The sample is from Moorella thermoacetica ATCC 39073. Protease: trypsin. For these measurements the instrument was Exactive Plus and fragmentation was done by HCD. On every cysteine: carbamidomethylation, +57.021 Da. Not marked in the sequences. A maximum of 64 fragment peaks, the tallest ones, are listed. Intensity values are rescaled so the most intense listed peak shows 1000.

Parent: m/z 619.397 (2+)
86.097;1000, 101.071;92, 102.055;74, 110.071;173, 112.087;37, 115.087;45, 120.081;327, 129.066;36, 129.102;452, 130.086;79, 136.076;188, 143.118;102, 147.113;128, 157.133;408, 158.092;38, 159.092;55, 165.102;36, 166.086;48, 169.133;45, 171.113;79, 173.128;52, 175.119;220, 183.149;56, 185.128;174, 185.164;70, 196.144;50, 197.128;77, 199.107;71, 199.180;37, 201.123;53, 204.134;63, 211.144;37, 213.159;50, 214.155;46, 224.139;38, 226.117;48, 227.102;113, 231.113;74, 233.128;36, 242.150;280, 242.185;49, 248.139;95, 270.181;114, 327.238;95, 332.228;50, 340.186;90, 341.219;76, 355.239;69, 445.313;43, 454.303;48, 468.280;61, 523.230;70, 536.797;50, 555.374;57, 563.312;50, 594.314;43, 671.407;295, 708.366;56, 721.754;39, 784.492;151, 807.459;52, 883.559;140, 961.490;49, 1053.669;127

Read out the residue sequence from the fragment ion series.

Precursor m/z 619.397 at 2+ works out to 1236.779 Da neutral mass.

y series, C-terminal residue first, counted from water plus a proton (19.018):
y1 147.113: +128.095 = K
y2 204.134: +57.021 = G
y3 332.228: +128.094 = K
y4 445.313: +113.085 = L/I
y6 671.407: +226.094 = possibly E + P (order not shown)
y7 784.492: +113.085 = L/I
y8 883.559: +99.067 = V
y10 1053.669: +170.110 = possibly A + V, or G + L/I (order not shown)
Gap from the last y ion to MH+: 184.12 = possibly A + L/I (order not shown)

Here is the b series, read from the N-terminus and starting from a proton (1.007):
b2 185.128: +184.121 = possibly A + L/I (order not shown)
b3 242.150: +57.022 = G
b5 454.303: +212.153 = possibly L/I + V (order not shown)

Between the cleavages of b 242.150 and y 883.559, by the precursor mass: 113.09 = L/I

So far the sequence reads [gap 184.121]GLVL[gap 226.094]LKGK, with masses in place of the unread parts. Any L could be I.

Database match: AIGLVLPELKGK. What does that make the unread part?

AI weighs 184.121, for the gap of 184.121.
PE weighs 226.095, for the gap of 226.094.
Total: 1236.781 Da calculated, 1236.779 Da from the precursor.

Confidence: firm, 99%
Interpreted peaks:
imm L/I: 86.10
imm E: 102.06
y1-18: 129.10
y1-17: 130.09
int. IG-28: 143.12
y1: 147.11
a2: 157.13
int. IG: 171.11
int. LP-28: 183.15
b2: 185.13
int. LV-28: 185.16
int. PE-28: 199.11
y2: 204.13
int. LP: 211.14
int. LV: 213.16
a3: 214.16
b3-18: 224.14
int. PE: 227.10
b3: 242.15
int. LK: 242.19
int. GLV: 270.18
y3: 332.23
int. LPE: 340.19
y4: 445.31
b5: 454.30
int. PELK: 468.28
y6: 671.41
y7: 784.49
y8: 883.56
y10: 1053.67